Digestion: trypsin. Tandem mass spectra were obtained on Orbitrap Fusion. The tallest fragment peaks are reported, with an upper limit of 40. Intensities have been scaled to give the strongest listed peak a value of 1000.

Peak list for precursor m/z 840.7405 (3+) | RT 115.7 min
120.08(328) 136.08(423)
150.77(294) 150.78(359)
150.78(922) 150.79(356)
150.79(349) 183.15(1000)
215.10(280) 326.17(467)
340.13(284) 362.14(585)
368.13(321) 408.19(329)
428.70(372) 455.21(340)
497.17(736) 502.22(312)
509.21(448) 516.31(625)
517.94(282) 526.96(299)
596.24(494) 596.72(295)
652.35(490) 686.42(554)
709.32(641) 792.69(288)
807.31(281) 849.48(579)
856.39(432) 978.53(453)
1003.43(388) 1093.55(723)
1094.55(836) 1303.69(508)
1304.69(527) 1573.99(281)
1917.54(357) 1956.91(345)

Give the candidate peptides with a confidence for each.
M[Oxidation]GYEVLFM[Oxidation]VDPIDEYAVQQLK - firm, 99%

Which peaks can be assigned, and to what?
120.08 (immonium F); 136.08 (immonium Y); 215.10 (internal VD); 326.17 (internal DPI); 340.13 (a3); 362.14 (internal M[Oxidation]VD); 368.13 (b3); 408.19 (internal LFM[Oxidation]); 455.21 (internal PIDE); 497.17 (b4); 509.21 (internal FM[Oxidation]VD); 516.31 (y4); 596.24 (b5); 652.35 (y11²⁺); 686.42 (y6); 709.32 (b6); 849.48 (y7); 856.39 (b7); 978.53 (y8); 1003.43 (b8); 1093.55 (y9); 1094.55 (y9 M+1); 1303.69 (y11); 1304.69 (y11 M+1)